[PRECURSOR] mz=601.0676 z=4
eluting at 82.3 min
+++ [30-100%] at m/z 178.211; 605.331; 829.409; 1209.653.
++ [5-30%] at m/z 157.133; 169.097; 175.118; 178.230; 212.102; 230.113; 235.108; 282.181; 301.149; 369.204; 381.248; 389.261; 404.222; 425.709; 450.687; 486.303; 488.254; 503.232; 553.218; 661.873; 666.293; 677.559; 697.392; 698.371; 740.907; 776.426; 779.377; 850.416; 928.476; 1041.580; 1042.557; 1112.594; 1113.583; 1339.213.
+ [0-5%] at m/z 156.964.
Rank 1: YAIC[Carbamidomethyl]SALAASALPALVMSK[GG]GHR [99%]
Modified residues: carbamidomethylation on C4 and a diglycine remnant of ubiquitin on K19; Monoisotopic mass: 2400.2406 Da; Error: +0.3 ppm; Intensity explained: 72%; Cleavages seen: 14 of 21; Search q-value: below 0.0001; Source protein: Large ribosomal subunit protein uL4 (RPL4, P36578); Taxon: Homo sapiens; Observed mass: 2400.241 Da
Interpreted peaks:
169.097: int. PA
175.118: y1
212.102: int. AAS-H2O
230.113: int. AAS
235.108: b2
282.181: int. ALP
301.149: int. AASA
369.204: y3
381.248: int. PALV
605.331: y10 2+
661.873: y11 2+
666.293: b6
697.392: y12 2+
698.371: y5
740.907: y13 2+
776.426: y14 2+
779.377: b7
829.409: y6
850.416: b8
928.476: y7
1112.594: y9
1209.653: y10

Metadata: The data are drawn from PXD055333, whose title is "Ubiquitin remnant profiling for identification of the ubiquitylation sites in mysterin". Derived from Homo sapiens. Experimental condition: strain: HEK293T; material: cells; genotype: mysterin RING finger mutant (H4014N) overexpression; extract: K-ε-GG ubiquitin remnant peptide enrichment. Enzymatic digestion was performed using trypsin. Measured on Orbitrap Fusion Lumos (HCD).